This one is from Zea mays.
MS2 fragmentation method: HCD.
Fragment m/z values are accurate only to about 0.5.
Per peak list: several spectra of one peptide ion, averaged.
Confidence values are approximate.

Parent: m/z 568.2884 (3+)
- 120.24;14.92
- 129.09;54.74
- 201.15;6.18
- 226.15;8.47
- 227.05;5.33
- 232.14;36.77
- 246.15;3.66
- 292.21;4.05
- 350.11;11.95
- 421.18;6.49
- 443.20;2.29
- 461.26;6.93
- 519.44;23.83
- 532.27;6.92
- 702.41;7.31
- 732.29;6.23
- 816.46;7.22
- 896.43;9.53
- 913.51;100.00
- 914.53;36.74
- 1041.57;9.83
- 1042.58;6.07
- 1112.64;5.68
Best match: LQDSFAKPNNQLDGR
Reliability: 90%
Modified residues: none
Chemical formula: C72H115N23O25
Cleavages seen: 6 of 14
Residues whose order the peaks leave open: L1-F5, N10-D13, G14-R15
Peak annotations:
- 120.24;14.92 "imm F"
- 129.09;54.74 "?"
- 201.15;6.18 "?"
- 226.15;8.47 "?"
- 227.05;5.33 "?"
- 232.14;36.77 "y2"
- 246.15;3.66 "?"
- 292.21;4.05 "?"
- 350.11;11.95 "?"
- 421.18;6.49 "?"
- 443.20;2.29 "y4-NH3"
- 461.26;6.93 "?"
- 519.44;23.83 "?"
- 532.27;6.92 "?"
- 702.41;7.31 "y6"
- 732.29;6.23 "?"
- 816.46;7.22 "y7"
- 896.43;9.53 "y8-NH3"
- 913.51;100.00 "y8"
- 914.53;36.74 "y8 isotope"
- 1041.57;9.83 "y9"
- 1042.58;6.07 "y9 isotope"
- 1112.64;5.68 "y10"